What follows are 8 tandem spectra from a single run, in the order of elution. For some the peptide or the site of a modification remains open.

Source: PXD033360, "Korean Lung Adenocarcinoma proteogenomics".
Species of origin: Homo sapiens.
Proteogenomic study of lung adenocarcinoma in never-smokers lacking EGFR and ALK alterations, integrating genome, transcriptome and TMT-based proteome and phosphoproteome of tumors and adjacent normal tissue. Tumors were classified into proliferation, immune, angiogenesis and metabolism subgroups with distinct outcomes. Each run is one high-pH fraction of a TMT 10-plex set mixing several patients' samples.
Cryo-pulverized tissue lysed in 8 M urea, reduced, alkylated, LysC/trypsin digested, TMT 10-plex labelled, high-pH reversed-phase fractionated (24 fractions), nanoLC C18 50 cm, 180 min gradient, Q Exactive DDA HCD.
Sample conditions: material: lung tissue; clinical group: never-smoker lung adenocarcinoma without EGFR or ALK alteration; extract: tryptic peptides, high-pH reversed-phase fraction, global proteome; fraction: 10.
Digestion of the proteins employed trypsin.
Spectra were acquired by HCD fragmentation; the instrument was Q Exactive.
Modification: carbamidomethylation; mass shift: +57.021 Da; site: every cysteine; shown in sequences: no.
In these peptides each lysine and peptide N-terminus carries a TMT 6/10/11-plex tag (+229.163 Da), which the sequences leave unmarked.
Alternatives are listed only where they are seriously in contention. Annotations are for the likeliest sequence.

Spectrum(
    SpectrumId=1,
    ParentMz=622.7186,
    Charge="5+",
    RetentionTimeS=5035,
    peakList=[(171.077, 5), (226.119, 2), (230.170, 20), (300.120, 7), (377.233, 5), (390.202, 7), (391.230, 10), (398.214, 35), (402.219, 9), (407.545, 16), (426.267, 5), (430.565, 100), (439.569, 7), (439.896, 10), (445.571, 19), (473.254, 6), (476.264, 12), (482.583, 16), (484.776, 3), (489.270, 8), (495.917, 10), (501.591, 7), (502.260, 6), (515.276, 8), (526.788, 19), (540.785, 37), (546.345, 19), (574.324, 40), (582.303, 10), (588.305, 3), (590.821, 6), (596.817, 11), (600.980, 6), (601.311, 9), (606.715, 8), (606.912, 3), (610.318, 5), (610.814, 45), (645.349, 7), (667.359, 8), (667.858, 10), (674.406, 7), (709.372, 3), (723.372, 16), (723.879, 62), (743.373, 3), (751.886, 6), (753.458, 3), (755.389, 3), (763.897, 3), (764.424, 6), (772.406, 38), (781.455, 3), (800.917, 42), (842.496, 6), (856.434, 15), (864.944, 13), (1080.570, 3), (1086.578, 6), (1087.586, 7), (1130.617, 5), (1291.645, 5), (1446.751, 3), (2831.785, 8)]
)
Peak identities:
intact tag 230.17
int. P(ox)GE 300.12
b6^2 391.23
int. RGAP(ox) 398.21
b2-NH3 426.27
b8^2 476.26
y13^3 515.28
b9^2 540.79
y3 546.35
y9^2 574.32
y11^2 667.36
y11^2 iso1 667.86
y5 674.41
y12^2 723.88
a6 753.46
y13-NH3^2 763.90
b6-NH3 764.42
y13^2 772.41
b6 781.46
y14^2 800.92
y15-NH3^2 856.43
y15^2 864.94
b9 1080.57
y9-NH3 1130.62
y12 1446.75
Match: RGPP(ox)GAP(ox)GEM(ox)GPQGPP(ox)GEP(ox)GFRGAP(ox)GK (speculative) / RGPP(ox)GAP(ox)GEMGP(ox)QGPP(ox)GEP(ox)GFRGAP(ox)GK (speculative)

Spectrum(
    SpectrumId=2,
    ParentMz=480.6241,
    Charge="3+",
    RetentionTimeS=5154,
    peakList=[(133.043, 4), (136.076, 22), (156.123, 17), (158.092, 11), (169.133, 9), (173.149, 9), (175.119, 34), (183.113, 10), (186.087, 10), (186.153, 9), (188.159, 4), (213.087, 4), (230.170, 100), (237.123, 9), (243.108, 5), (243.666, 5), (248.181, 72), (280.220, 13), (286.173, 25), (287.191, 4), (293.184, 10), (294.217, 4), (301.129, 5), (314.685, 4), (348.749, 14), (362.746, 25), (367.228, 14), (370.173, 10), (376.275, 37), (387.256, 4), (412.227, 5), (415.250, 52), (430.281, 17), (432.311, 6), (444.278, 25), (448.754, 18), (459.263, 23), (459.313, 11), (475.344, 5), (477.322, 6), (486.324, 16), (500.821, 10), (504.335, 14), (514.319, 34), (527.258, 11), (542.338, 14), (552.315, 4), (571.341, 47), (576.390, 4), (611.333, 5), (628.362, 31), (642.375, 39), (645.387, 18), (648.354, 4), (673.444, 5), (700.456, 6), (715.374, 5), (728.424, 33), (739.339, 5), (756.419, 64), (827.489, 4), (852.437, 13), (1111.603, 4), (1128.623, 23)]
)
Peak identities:
Imm-Y 136.08
y1-NH3 158.09
y1 175.12
intact tag 230.17
b1^2 294.22
b2^2 362.75
b3^2 444.28
b4^2 500.82
b5-H2O^2 542.34
y4 552.32
y5 715.37
y6 852.44
Match: KHYITYR as its M+1 isotope (firm)
Organism: Homo sapiens

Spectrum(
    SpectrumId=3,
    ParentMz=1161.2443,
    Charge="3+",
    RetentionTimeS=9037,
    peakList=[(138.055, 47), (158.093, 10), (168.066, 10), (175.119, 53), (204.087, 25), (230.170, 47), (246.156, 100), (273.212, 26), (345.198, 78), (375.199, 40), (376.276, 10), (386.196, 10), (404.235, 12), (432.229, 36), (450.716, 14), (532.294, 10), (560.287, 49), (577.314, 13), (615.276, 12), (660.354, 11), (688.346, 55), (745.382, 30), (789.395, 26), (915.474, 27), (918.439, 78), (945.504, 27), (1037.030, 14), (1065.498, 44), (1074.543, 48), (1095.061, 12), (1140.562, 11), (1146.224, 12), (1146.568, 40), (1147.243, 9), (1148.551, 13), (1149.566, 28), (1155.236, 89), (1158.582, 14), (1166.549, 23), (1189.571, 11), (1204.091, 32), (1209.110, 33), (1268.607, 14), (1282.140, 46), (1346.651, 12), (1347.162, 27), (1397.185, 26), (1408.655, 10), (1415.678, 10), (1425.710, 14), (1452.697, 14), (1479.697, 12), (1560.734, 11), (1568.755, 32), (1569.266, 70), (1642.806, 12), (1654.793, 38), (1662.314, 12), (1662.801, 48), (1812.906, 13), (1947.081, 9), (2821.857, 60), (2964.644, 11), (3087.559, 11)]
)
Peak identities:
y1-NH3 158.09
y1 175.12
intact tag 230.17
y2 246.16
b1 345.20
y3 375.20
a2 404.24
b2 432.23
a3 532.29
b3 560.29
y5-NH3 615.28
a4 660.35
b4 688.35
y6 745.38
b5 789.40
y16^2 915.47
b6 918.44
y8 945.50
y19^2 1037.03
b7 1065.50
y9 1074.54
b19^2 1146.57
b8-H2O 1148.55
y21-NH3^2 1149.57
precursor-NH3^3 1155.24
b8 1166.55
y10 1189.57
b20^2 1204.09
b21^2 1268.61
y23^2 1282.14
y24^2 1346.65
y24^2 iso1 1347.16
y25^2 1397.19
b10 1408.66
y12-NH3 1415.68
y26-NH3^2 1452.70
b11 1479.70
y28^2 1568.76
y28^2 iso1 1569.27
y14-NH3 1642.81
y16-NH3 1812.91
Match: DSQQTEFTQNAATGLNISRDETVLQEEAR as its M+1 isotope (firm)
Organism: Homo sapiens

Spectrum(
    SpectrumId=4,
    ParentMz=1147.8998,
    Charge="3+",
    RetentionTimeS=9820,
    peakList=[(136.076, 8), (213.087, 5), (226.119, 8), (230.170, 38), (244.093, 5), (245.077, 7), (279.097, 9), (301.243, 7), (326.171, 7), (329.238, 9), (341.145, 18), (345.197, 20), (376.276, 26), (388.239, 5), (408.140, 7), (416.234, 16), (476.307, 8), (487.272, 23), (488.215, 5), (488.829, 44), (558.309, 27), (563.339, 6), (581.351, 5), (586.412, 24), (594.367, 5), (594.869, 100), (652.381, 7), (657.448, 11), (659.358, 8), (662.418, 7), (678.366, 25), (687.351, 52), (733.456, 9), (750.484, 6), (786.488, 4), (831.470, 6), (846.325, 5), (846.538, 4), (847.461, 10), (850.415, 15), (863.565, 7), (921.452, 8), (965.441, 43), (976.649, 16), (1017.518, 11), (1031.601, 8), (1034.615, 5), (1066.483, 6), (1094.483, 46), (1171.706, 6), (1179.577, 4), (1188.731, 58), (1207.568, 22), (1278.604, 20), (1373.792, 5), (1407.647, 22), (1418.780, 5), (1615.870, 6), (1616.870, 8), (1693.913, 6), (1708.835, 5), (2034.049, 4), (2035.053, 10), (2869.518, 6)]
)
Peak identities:
Imm-Y 136.08
int. DP 213.09
int. PQ 226.12
intact tag 230.17
int. QD 244.09
int. DE 245.08
int. YD 279.10
int. PDI 326.17
int. PQD 341.15
b1 345.20
y1 376.28
a2 388.24
int. EYD 408.14
b2 416.23
b3 487.27
int. PQDF 488.22
y6^2 488.83
b4 558.31
y8^2 594.87
y9^2 652.38
a5 659.36
y3-NH3 662.42
b5 687.35
y4-NH3 733.46
y4 750.48
y5-NH3 846.54
y12^2 847.46
b6 850.42
y5 863.57
b7 965.44
y6 976.65
a8 1066.48
b8 1094.48
y8-NH3 1171.71
a9 1179.58
y8 1188.73
b9 1207.57
b10 1278.60
b11 1407.65
y10 1418.78
y12 1693.91
y15 2034.05
y15 iso1 2035.05
Match: DAAAEYDELAEPQDFQDDPDIIAFRK as its M+1 isotope (firm)
Organism: Homo sapiens

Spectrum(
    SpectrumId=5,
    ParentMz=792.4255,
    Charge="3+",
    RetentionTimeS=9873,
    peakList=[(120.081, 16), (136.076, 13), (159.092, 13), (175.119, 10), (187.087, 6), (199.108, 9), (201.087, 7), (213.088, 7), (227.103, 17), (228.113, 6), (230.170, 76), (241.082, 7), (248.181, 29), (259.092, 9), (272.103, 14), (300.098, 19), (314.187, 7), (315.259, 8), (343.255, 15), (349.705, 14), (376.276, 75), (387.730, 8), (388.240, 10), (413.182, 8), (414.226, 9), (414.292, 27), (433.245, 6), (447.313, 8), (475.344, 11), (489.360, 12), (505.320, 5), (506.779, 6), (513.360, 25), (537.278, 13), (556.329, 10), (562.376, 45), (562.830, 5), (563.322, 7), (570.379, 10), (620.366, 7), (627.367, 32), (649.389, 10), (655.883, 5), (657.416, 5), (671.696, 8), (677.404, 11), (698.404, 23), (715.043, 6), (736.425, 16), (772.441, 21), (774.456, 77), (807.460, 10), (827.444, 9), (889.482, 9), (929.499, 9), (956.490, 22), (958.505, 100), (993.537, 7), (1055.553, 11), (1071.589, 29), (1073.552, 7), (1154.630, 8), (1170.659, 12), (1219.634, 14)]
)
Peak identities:
Imm-W 159.09
intact tag 230.17
y1 376.28
b2 388.24
int. PEW 413.18
y2 489.36
b4 556.33
b5 627.37
y3 649.39
b6 698.40
y4 736.43
y5 807.46
b7 827.44
b8 956.49
y6 993.54
b9 1055.55
b10 1154.63
y8 1219.63
Match: ASPAAAEEVVPEWASCLK as its M+2 isotope (firm)
Organism: Homo sapiens

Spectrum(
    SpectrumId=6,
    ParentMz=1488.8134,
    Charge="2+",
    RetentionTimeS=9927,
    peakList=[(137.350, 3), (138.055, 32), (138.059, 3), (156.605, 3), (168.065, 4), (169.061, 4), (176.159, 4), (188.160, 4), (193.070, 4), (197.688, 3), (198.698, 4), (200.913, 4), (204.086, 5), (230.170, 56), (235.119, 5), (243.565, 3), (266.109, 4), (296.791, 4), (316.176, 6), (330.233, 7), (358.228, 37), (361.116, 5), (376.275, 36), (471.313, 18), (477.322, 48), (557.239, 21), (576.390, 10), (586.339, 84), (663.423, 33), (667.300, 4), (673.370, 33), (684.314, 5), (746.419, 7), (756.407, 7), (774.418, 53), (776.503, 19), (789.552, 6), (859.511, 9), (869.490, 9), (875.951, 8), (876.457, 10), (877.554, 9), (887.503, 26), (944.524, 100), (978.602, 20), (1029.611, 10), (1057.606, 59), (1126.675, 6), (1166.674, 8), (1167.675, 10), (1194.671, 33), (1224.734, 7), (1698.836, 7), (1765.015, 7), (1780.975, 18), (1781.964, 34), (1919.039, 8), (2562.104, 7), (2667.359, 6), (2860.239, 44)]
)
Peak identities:
intact tag 230.17
int. HP 235.12
a1 330.23
b1 358.23
int. CAE 361.12
y1 376.28
b2 471.31
y2 477.32
int. PVCAE 557.24
y3 576.39
b3 586.34
y4 663.42
b4 673.37
a5 746.42
b5-H2O 756.41
b5 774.42
y5 776.50
a6 859.51
b6-H2O 869.49
b14^2 875.95
b14^2 iso1 876.46
y6 877.55
b6 887.50
b7 944.52
y7 978.60
a8 1029.61
b8 1057.61
a9 1166.67
a9 iso1 1167.68
b9 1194.67
y9 1224.73
y14 1780.98
y14 iso1 1781.96
Match: QLDSTIGIHPVCAEVFTTLSVTK as its M+2 isotope (good)
Organism: Homo sapiens

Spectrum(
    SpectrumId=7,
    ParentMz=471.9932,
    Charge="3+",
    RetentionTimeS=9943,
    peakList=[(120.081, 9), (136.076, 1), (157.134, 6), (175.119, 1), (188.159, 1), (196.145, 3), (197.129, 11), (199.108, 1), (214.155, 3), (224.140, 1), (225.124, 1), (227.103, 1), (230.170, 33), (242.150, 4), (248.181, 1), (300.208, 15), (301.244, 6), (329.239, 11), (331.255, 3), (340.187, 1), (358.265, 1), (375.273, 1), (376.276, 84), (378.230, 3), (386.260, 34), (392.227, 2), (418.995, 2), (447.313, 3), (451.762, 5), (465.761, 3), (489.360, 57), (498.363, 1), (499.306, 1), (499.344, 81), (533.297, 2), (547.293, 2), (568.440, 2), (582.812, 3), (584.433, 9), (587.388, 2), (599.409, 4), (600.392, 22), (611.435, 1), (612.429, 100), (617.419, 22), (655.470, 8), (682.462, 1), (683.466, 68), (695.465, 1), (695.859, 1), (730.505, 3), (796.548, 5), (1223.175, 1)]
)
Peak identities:
int. IQ-CO 214.16
intact tag 230.17
int. IQ 242.15
a1 301.24
b1 329.24
a2 358.27
y1 376.28
b2 386.26
y2 489.36
b3 499.34
a4 584.43
y3-H2O 599.41
y3-NH3 600.39
b4 612.43
y3 617.42
a5 655.47
b5 683.47
y4 730.51
b6 796.55
Match: VGILAIQLK as its M+1 isotope (firm)
Organism: Homo sapiens

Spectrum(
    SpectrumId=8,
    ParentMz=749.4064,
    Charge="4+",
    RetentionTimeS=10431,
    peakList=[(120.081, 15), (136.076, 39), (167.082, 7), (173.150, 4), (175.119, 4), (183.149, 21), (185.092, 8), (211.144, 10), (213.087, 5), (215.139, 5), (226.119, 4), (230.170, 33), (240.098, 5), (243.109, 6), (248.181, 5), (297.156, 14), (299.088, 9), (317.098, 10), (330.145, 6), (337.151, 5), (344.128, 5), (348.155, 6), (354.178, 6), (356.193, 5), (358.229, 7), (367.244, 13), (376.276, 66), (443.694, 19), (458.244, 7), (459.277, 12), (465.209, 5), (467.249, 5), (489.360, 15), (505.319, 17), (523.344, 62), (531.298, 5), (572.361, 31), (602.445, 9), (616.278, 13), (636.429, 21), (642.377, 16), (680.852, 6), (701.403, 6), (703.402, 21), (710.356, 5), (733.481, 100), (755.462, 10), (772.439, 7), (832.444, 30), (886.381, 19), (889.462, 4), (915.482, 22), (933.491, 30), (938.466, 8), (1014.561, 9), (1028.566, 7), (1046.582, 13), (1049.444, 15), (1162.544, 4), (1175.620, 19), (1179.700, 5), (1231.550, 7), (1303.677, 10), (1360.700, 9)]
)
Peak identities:
Imm-F 120.08
Imm-Y 136.08
int. SP-H2O 167.08
int. PL-CO 183.15
int. SP 185.09
int. PL 211.14
int. TI 215.14
int. GPA 226.12
intact tag 230.17
int. PAQ 297.16
int. PSY-H2O 330.15
int. PSY 348.16
int. QGPA 354.18
b1 358.23
y4^2 367.24
y1 376.28
b2 459.28
y2 523.34
b3 572.36
y3 636.43
b4 703.40
y4 733.48
b5 832.44
b6-H2O 915.48
b6 933.49
b7-H2O 1028.57
b7 1046.58
b8 1175.62
y8 1179.70
b9 1303.68
b10 1360.70
Match: QTIMETLEQGPAQASPSYVPLFK as its M+1 isotope (firm)
Organism: Homo sapiens